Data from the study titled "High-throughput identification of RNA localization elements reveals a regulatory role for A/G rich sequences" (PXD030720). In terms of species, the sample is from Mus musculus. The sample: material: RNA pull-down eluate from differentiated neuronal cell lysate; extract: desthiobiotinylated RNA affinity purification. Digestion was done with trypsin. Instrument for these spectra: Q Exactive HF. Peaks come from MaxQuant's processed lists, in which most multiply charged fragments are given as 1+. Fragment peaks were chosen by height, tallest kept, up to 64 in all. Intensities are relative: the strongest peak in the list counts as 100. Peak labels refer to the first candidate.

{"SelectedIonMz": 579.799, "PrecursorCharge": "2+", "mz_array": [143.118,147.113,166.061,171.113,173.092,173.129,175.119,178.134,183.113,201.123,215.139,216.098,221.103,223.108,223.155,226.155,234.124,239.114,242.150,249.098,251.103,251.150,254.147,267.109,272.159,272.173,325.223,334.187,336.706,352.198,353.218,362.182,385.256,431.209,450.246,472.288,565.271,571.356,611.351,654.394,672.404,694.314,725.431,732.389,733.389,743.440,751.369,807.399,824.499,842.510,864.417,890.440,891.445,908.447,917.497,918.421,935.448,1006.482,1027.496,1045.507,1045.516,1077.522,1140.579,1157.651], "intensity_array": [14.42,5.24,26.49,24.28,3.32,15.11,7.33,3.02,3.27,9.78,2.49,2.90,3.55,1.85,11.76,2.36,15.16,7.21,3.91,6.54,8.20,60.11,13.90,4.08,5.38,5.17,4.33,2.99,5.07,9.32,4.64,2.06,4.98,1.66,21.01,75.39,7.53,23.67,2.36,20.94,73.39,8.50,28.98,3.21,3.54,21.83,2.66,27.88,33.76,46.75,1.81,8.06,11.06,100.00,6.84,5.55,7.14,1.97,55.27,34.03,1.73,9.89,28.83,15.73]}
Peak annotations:
175.12 → y1
223.16 → a2
251.15 → b2
334.19 → b3-H2O
352.20 → b3
450.25 → y3
565.27 → y4
694.31 → y5
807.40 → y6
890.44 → y7-H2O
908.45 → y7
1027.50 → y8-H2O
1045.51 → y8
Proposed peptide: IHTLEDFQR
Match confidence: 0.99
Close rivals: -
Molecular formula: C51H79N15O16; Intensity explained: 36%; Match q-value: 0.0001; Source protein: 3-hydroxyacyl-CoA dehydrogenase type-2 (Hsd17b10, O08756); Location: 108-116; Protein's organism: Mus musculus